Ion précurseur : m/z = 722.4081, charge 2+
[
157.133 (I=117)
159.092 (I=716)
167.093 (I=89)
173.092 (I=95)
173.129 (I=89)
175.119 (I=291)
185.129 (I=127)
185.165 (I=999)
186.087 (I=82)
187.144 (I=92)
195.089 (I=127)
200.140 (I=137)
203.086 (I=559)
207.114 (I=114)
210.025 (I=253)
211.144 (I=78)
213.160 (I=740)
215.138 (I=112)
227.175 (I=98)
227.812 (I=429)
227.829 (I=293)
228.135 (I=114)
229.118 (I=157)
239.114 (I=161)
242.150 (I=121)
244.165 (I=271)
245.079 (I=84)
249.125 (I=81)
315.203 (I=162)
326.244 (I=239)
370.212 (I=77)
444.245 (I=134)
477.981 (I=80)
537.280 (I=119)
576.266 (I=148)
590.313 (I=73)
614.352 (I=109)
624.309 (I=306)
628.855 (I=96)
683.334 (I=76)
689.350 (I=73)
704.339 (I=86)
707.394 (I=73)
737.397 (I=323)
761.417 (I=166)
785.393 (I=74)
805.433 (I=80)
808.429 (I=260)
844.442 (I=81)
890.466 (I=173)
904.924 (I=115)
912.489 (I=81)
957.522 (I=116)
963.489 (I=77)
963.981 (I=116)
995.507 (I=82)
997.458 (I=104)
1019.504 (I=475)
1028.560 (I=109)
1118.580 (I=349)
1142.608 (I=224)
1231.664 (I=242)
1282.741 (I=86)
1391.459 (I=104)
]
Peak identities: y2 +PK 244.165, y3 +A 315.203, y4 +E 444.245, y6 +AV 614.352, y7 +F 761.417, y8 +E 890.466, y9 +E 1019.504, y10 +V 1118.580, y11 +L 1231.664, b2 +LV 213.160, b3 +L 326.244, a2 185.165
Candidate sequences:
- LVLVEEFAVEAPK (prob. 0.99)
Modified residues: none | Elemental formula: C68H110N14O20 | Monoisotopic mass: 1442.8021 Da | Matched intensity: 34% | Bonds covered: 9 of 12 | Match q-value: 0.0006 | Residues whose order the peaks leave open: L1-V2, A8-V9, P12-K13

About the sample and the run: Protein digestion was performed with trypsin. Which instrument? Orbitrap Exploris 240.